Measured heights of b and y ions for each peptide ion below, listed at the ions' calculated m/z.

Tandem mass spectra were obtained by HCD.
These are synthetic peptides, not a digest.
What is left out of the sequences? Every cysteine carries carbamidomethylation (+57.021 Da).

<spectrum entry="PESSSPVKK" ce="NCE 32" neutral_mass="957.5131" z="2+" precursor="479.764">
<mzs>147.113 227.103 275.208 314.135 366.716 431.237 471.329 488.199 558.361 585.251 645.393 684.320 732.425 812.415 861.468</mzs>
<intensities>23.0 60.0 23.0 12.0 3.0 2.0 17.0 9.0 6.0 5.0 9.0 4.0 100.0 6.0 56.0</intensities>
<label>"y1" "b2" "y2" "b3" "y7²⁺" "y8²⁺" "y4" "b5" "y5" "b6" "y6" "b7" "y7" "b8" "y8"</label>
</spectrum>

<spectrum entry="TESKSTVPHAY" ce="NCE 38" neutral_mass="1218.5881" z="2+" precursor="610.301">
<mzs>182.081 231.098 253.118 318.130 367.190 390.177 415.716 446.225 451.740 484.246 487.230 495.256 519.764 533.257 586.298 634.304 687.346 733.373 774.378 830.425 902.473 967.484 989.505</mzs>
<intensities>14.0 45.0 10.0 6.0 1.0 33.0 3.0 3.0 3.0 13.0 100.0 4.0 2.0 5.0 6.0 5.0 6.0 23.0 19.0 10.0 4.0 1.0 7.0</intensities>
<label>"y1" "b2" "y2" "b3" "b7²⁺" "y3" "b8²⁺" "b4" "y8²⁺" "b9²⁺" "y4" "y9²⁺" "b10²⁺" "b5" "y5" "b6" "y6" "b7" "y7" "b8" "y8" "b9" "y9"</label>
</spectrum>

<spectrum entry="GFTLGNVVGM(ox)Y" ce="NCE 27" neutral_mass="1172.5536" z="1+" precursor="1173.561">
<mzs>205.097 306.145 329.117 386.138 419.229 476.250 485.206 584.275 590.293 689.362 698.318 755.339 788.430 845.452 868.423 969.471 992.487</mzs>
<intensities>2.3 18.6 18.6 33.7 8.1 5.8 36.0 22.1 18.6 100.0 10.5 20.9 47.7 14.0 12.8 12.8 18.6</intensities>
<label>"b2" "b3" "y2" "y3" "b4" "b5" "y4" "y5" "b6" "b7" "y6" "y7" "b8" "b9" "y8" "y9" "b10"</label>
</spectrum>

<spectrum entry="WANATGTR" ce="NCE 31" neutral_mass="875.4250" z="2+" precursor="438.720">
<mzs>175.119 258.124 276.167 333.188 372.167 434.236 505.273 619.316 690.353</mzs>
<intensities>12.0 16.0 2.0 19.0 4.0 24.0 30.0 100.0 88.0</intensities>
<label>"y1" "b2" "y2" "y3" "b3" "y4" "y5" "y6" "y7"</label>
</spectrum>

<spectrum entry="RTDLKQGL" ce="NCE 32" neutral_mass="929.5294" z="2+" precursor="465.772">
<mzs>132.102 189.123 258.156 307.685 317.182 371.714 373.183 400.225 445.277 486.267 558.361 614.362 742.421 799.442</mzs>
<intensities>19.0 13.0 2.0 2.0 8.0 41.0 70.0 22.0 5.0 49.0 4.0 100.0 7.0 2.0</intensities>
<label>"y1" "y2" "b2" "b5²⁺" "y3" "b6²⁺" "b3" "b7²⁺" "y4" "b4" "y5" "b5" "b6" "b7"</label>
</spectrum>

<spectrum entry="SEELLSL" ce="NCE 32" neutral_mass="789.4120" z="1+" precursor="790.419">
<mzs>217.082 219.134 332.218 346.124 459.209 572.293</mzs>
<intensities>46.0 8.0 3.0 100.0 38.0 4.0</intensities>
<label>"b2" "y2" "y3" "b3" "b4" "b5"</label>
</spectrum>

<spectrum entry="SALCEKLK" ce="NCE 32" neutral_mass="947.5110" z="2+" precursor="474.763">
<mzs>147.113 159.076 260.197 272.160 339.186 388.292 395.728 431.247 432.191 517.334 561.234 677.365 689.329 790.449 802.413 861.486</mzs>
<intensities>18.0 46.0 10.0 9.0 10.0 14.0 58.0 21.0 3.0 23.0 2.0 100.0 2.0 74.0 7.0 4.0</intensities>
<label>"y1" "b2" "y2" "b3" "y5²⁺" "y3" "y6²⁺" "y7²⁺" "b4" "y4" "b5" "y5" "b6" "y6" "b7" "y7"</label>
</spectrum>

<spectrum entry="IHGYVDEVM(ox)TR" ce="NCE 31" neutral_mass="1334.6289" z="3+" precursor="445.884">
<mzs>175.119 212.105 251.150 261.639 276.167 285.655 308.172 343.169 407.690 423.202 457.224 471.235 522.270 570.303 651.313 685.330 766.340 814.373 913.441</mzs>
<intensities>15.0 2.0 51.0 7.0 31.0 1.0 36.0 3.0 1.0 100.0 9.0 43.0 39.0 23.0 16.0 27.0 9.0 23.0 2.0</intensities>
<label>"y1" "y3²⁺" "b2" "y4²⁺" "y2" "b5²⁺" "b3" "b6²⁺" "b7²⁺" "y3" "b8²⁺" "b4" "y4" "b5" "y5" "b6" "y6" "b7" "b8"</label>
</spectrum>

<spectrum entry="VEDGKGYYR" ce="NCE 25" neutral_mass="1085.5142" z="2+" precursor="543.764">
<mzs>175.119 229.118 338.182 343.685 344.145 372.195 401.167 429.709 494.230 501.246 529.262 558.267 586.283 686.362 743.383 749.346 858.410 912.410 987.453</mzs>
<intensities>7.0 31.0 6.0 1.0 18.0 22.0 4.0 100.0 54.0 6.0 7.0 63.0 3.0 8.0 27.0 2.0 65.0 4.0 8.0</intensities>
<label>"y1" "b2" "y2" "y5²⁺" "b3" "y6²⁺" "b4" "y7²⁺" "y8²⁺" "y3" "b5" "y4" "b6" "y5" "y6" "b7" "y7" "b8" "y8"</label>
</spectrum>

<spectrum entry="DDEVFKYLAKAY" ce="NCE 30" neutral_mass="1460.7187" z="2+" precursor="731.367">
<mzs>182.081 231.061 253.118 360.104 381.213 428.750 452.250 459.172 502.284 551.818 565.334 606.241 616.340 640.830 673.853 728.398 734.336 856.493 897.399 1003.561 1010.483 1081.520 1102.630 1209.615</mzs>
<intensities>17.0 33.0 26.0 100.0 21.0 2.0 11.0 35.0 5.0 7.0 8.0 9.0 9.0 48.0 7.0 14.0 2.0 15.0 16.0 31.0 17.0 24.0 4.0 6.0</intensities>
<label>"y1" "b2" "y2" "b3" "y3" "y7²⁺" "y4" "b4" "y8²⁺" "y9²⁺" "y5" "b5" "y10²⁺" "b11²⁺" "y11²⁺" "y6" "b6" "y7" "b7" "y8" "b8" "b9" "y9" "b10"</label>
</spectrum>